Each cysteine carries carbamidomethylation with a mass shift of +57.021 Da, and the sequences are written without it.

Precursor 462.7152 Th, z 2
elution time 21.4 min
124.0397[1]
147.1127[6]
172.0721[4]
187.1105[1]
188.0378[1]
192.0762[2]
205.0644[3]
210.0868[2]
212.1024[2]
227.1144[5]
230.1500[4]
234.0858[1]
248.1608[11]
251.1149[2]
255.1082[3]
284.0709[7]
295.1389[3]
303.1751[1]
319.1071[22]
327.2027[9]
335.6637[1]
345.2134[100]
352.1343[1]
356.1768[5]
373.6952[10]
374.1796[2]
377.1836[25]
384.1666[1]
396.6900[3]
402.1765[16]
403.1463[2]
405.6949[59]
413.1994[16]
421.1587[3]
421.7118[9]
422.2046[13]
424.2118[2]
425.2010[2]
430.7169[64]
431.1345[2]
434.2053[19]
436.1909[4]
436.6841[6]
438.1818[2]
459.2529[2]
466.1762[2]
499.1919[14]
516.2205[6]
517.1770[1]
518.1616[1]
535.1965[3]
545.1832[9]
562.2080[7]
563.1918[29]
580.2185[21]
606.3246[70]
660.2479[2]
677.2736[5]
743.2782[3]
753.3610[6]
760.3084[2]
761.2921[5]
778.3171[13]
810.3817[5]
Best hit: GGGM(ox)FNPTK
ID confidence: almost certain, 99%
Bonds covered: 8 of 8 | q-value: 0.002 | Observed mass: 923.416 Da | Order taken from the database: none
Peak assignments: {"y1": 147.1127, "y2": 248.1608, "y3": 345.2134, "y4": 459.2529, "y5": 606.3246, "y6": 753.3610, "y6 2+": 377.1836, "y7": 810.3817, "y7 2+": 405.6949, "y8 2+": 434.2053, "b3": 172.0721, "b4": 319.1071, "b5": 466.1762, "b6": 580.2185, "b7": 677.2736, "b8": 778.3171, "y2-H2O": 230.1500, "y3-H2O": 327.2027, "y7-CH4SO 2+": 373.6952, "y7-H2O 2+": 396.6900, "y8-H2O 2+": 425.2010, "b4-CH4SO": 255.1082, "b5-CH4SO": 402.1765, "b6-CH4SO": 516.2205, "b6-H2O": 562.2080, "b6-NH3": 563.1918, "b7-NH3": 660.2479, "b8-H2O": 760.3084, "b8-NH3": 761.2921, "a5": 438.1818, "parent-CH4SO 2+": 430.7169, "internal-GM(ox)": 205.0644, "internal-NP": 212.1024, "internal-GM(ox)F": 352.1343}

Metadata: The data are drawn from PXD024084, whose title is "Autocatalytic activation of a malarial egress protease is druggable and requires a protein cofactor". Source organism: Plasmodium falciparum 3D7. Conditions of this sample: material: schizonts (in human erythrocytes); extract: anti-HA immunoprecipitate, SDS-PAGE gel band; fraction: gel band G. Proteins were cut into peptides with trypsin. Fragment spectra were generated by CID and measured on Orbitrap Fusion Lumos.